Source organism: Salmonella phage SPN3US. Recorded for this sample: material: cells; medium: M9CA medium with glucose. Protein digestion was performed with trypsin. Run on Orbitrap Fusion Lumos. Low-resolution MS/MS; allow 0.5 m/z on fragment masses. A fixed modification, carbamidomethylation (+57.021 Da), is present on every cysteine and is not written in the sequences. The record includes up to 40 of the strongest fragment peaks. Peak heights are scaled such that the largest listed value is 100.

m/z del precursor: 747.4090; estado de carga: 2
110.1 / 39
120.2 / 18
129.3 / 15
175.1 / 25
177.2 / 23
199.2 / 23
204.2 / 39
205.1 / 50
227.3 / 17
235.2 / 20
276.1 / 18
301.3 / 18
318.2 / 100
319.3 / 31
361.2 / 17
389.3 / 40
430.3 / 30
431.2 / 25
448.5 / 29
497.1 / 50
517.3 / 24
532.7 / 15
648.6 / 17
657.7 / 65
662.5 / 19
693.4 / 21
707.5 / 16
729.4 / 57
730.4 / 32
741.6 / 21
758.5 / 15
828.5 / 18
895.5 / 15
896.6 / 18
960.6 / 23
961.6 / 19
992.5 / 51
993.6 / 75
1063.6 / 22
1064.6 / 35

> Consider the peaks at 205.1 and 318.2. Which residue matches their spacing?
For a gap of 113.1, the match is leucine or isoleucine (L/I), with residue mass 113.1.

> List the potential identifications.
1. GFLIAPHQISPEGK (99%)

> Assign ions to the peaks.
110.1 Imm-H; 120.2 Imm-F; 177.2 a2; 204.2 y2; 205.1 b2; 318.2 b3; 430.3 y4; 431.2 b4; 448.5 y8++; 497.1 y9++; 517.3 y5; 758.5 y7; 895.5 y8; 960.6 b9-NH3; 992.5 y9; 1063.6 y10; 1064.6 b10

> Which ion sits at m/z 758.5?
mz=758.5; ion=y7; description=the last 7 residues (QISPEGK), charge 1+

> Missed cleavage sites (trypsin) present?
No site was missed.

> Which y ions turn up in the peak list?
y2, y4, y5, y7, y8, y9 and y10.